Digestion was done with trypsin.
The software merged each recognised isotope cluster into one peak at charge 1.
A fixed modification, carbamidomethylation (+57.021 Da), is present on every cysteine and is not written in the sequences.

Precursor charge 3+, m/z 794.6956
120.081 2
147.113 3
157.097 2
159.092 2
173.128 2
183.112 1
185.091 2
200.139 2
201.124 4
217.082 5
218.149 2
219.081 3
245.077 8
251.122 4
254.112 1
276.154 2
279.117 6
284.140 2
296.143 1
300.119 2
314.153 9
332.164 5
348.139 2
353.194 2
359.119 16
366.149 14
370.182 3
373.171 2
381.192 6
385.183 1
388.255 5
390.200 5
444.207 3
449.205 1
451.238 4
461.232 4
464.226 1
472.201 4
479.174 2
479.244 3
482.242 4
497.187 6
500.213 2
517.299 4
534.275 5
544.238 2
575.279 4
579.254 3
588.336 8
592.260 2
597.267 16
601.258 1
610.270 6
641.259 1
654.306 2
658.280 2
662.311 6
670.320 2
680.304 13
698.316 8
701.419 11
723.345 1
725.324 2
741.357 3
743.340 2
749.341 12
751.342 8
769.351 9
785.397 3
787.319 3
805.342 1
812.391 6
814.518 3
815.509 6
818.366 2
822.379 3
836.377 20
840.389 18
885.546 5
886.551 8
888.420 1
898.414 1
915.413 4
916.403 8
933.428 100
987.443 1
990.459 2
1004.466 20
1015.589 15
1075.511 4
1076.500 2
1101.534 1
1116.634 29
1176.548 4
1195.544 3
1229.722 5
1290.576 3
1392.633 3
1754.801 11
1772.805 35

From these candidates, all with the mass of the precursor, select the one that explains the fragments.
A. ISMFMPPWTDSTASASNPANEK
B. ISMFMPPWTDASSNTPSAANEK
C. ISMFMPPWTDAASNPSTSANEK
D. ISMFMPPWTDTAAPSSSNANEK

D; ISMFMPPWTDTAAPSSSNANEK.

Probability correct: 0.99
Annotated peaks: 147.113 (y1), 276.154 (y2), 390.200 (y3), 461.232 (y4), 575.279 (y5), 662.311 (y6), 749.341 (y7), 836.377 (y8), 933.428 (y9), 1004.466 (y10), 1075.511 (y11), 1176.548 (y12), 1392.633 (y14), 1772.805 (y17), 201.124 (b2), 332.164 (b3), 610.270 (b5), 990.459 (b8), 373.171 (y3-NH3), 444.207 (y4-NH3), 818.366 (y8-H2O), 915.413 (y9-H2O), 916.403 (y9-NH3), 987.443 (y10-NH3), 1754.801 (y17-H2O), 183.112 (b2-H2O), 314.153 (b3-H2O), 592.260 (b5-H2O), 173.128 (a2), 157.097 (int(PS-CO)), 185.091 (int(PS)), 217.082 (int(TD)), 219.081 (int(SM)), 251.122 (int(MF-CO)), 279.117 (int(MF)), 284.140 (int(PW)), 348.139 (int(SMF-H2O)), 366.149 (int(SMF)), 381.192 (int(PPW)), 482.242 (int(PPWT)), 497.187 (int(SMFM)), 500.213 (int(PWTD)), 544.238 (int(PSSSNA)), 597.267 (int(PPWTD)), 698.316 (int(PPWTDT)), 120.081 (immonium F), 159.092 (immonium W)